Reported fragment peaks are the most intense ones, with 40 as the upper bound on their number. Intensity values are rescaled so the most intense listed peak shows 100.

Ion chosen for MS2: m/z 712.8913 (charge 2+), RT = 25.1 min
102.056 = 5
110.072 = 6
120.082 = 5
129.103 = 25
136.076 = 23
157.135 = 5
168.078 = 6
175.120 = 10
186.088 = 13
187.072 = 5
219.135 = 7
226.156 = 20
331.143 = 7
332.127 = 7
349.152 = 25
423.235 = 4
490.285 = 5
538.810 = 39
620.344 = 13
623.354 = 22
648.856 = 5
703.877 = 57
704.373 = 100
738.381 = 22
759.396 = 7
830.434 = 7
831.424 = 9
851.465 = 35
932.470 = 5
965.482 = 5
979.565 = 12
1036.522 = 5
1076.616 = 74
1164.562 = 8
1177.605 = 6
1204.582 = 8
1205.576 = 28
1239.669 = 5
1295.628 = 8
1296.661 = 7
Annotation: y1 175.120, y3 423.235, y5 623.354, y6 738.381, y7 851.465, y8 979.565, y8++ 490.285, y9 1076.616, y9++ 538.810, y10 1239.669, y10++ 620.344, y11++ 648.856, b2 186.088, b3 349.152, b2-H2O 168.078, b3-H2O 331.143, b3-NH3 332.127, precursor-H2O++ 703.877, precursor-NH3++ 704.373, int PK 226.156, immonium F 120.082, immonium Y 136.076
Peptide call: QGYPKLDSITFR, high, 90%
Molecular formula: C65H101N17O19
Calculated monoisotopic mass: 1423.7460 Da
Share of listed intensity explained: 76%
Bonds covered: 9 of 11
Source protein: Glutathione-binding protein GsiB (DEACI_1382, A0A8S0WN53)
Species: Acididesulfobacillus acetoxydans
Stretches of unproven order: S8-I9, T10-F11

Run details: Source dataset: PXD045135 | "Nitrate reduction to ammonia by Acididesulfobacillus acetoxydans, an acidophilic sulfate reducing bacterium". The sample was sourced from Acididesulfobacillus acetoxydans. The peptides result from digestion with trypsin. Fragmentation: HCD; instrument: Orbitrap Exploris 480.